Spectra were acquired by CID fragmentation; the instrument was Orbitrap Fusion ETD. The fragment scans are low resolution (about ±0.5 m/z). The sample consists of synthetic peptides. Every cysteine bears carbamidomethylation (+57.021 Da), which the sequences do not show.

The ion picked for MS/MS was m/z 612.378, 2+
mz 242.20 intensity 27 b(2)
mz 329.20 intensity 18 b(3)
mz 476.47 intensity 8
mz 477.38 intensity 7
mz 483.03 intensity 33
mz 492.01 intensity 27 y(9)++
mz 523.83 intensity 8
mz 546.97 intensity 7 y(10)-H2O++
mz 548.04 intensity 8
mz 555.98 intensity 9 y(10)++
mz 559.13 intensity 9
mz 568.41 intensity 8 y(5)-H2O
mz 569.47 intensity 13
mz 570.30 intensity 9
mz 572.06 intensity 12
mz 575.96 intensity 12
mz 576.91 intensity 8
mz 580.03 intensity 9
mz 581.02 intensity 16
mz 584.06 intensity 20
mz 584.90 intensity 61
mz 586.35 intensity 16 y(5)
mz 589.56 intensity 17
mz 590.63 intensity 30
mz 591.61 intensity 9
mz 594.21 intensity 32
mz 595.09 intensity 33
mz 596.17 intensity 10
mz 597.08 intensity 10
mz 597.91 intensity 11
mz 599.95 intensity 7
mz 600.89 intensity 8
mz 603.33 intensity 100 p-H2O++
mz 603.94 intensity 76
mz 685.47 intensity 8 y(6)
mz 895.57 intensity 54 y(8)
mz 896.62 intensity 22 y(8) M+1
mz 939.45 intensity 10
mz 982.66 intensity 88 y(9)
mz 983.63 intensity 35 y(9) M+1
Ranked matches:
  LQSPLVQALVR - almost certain
Chemical formula: C55H98N16O15
Theoretical neutral mass: 1222.7398 Da
Bonds covered: 5 of 10
Observed mass: 1222.741 Da
Stretches of unproven order: P4-L5, Q7-R11